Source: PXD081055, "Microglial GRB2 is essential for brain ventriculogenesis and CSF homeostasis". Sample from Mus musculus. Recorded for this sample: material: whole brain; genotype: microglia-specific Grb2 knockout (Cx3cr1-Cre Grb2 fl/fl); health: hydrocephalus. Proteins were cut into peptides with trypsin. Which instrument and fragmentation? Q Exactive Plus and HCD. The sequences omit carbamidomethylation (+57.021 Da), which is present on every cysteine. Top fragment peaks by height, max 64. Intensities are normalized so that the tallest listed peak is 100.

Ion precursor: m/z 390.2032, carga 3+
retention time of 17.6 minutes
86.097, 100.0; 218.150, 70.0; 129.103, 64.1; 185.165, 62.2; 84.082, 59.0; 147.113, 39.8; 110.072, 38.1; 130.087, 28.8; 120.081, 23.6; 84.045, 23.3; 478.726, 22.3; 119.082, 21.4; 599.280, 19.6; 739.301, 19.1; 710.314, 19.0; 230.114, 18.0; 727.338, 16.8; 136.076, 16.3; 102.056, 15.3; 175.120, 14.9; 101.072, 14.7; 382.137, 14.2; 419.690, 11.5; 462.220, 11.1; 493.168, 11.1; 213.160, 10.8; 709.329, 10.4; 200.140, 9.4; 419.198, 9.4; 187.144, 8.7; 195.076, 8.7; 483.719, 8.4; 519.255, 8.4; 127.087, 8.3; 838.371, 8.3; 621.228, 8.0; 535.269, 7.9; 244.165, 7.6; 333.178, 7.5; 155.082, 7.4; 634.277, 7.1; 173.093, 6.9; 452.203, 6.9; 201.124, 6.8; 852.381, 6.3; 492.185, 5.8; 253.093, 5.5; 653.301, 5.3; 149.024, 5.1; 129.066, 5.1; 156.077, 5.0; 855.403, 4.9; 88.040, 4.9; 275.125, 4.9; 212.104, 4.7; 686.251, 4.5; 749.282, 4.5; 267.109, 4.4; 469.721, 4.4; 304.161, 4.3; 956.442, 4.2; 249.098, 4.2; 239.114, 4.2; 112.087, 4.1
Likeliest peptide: VLTQQHEDAK (99%)
PTMs: none
Molecular formula: C49H81N15O18
Calculated monoisotopic mass: 1167.5884 Da
Error: -0.5 ppm
Protein match: Protein Shroom2 (Shroom2, A2ALU4)
Residues: 1402-1411
Protein's organism: Mus musculus
Measured neutral mass: 1167.588 Da
Order not shown by the fragments: none
Peak identities:
immonium E-H2O	84.05
immonium K-NH3	84.08
immonium L/I	86.10
immonium D	88.04
immonium Q	101.07
immonium E	102.06
immonium H	110.07
y1-H2O	129.10
y1-NH3	130.09
y1	147.11
a2	185.17
y2-H2O	200.14
y2-NH3	201.12
int. TQ-H2O	212.10
b2	213.16
y2	218.15
int. TQ	230.11
int. HE-CO	239.11
int. HE-H2O	249.10
int. HE	267.11
y3	333.18
int. HED	382.14
y7-H2O++	419.20
y7-NH3++	419.69
y4	462.22
y8-H2O++	469.72
y8++	478.73
y9++	535.27
y5	599.28
y6-H2O	709.33
y6-NH3	710.31
y6	727.34
y7-NH3	838.37
y7	855.40
y8	956.44